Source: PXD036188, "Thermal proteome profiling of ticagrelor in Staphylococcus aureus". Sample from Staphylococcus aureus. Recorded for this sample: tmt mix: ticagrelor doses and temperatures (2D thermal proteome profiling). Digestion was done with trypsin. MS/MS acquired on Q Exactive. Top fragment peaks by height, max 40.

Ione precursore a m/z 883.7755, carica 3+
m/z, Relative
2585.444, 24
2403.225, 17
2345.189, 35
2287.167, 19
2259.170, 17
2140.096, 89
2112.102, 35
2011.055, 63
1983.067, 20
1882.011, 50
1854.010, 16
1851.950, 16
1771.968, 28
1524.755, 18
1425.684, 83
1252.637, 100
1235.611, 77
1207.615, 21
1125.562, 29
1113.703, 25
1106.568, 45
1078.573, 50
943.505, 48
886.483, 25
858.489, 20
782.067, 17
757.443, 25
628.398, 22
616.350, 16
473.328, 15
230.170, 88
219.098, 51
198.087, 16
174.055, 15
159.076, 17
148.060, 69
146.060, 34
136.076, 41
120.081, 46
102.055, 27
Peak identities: {"y1 +E": 148.060, "y2 +A": 219.098, "y8": 1125.562, "b3 +(+229.16)-RLE": 628.398, "b4 +E": 757.443, "b5 +E": 886.483, "b6 +G": 943.505, "b7 +Y": 1106.568, "b8 +E": 1235.611, "b9 +W(+3.99)": 1425.684, "b10 +V": 1524.755, "b11 +K(+229.16)": 1882.011, "b12 +E": 2011.055, "b13 +E": 2140.096, "b14 +F": 2287.167, "y9-NH3": 1207.615, "a5": 858.489, "a7": 1078.573, "a11": 1854.010, "a12": 1983.067, "a13": 2112.102, "a14": 2259.170, "internal SA": 159.076, "internal K(+229.16)EE": 616.350, "imm(E)": 102.055, "imm(F)": 120.081, "imm(Y)": 136.076, "cleaved tag": 230.170}
Proposed sequence: (+229.16)-RLEEEGYEW(+3.99)VK(+229.16)EEFGSAE
P(correct): 0.90
PTMs: a TMT 6/10/11-plex tag on the N-terminus, oxidation to kynurenine on W9 and a TMT 6/10/11-plex tag on K11
Calculated mass: 2648.3012 Da
Precursor mass error: +1.3 ppm
Backbone bonds with an ion: 14 of 17
Observed mass: 2648.305 Da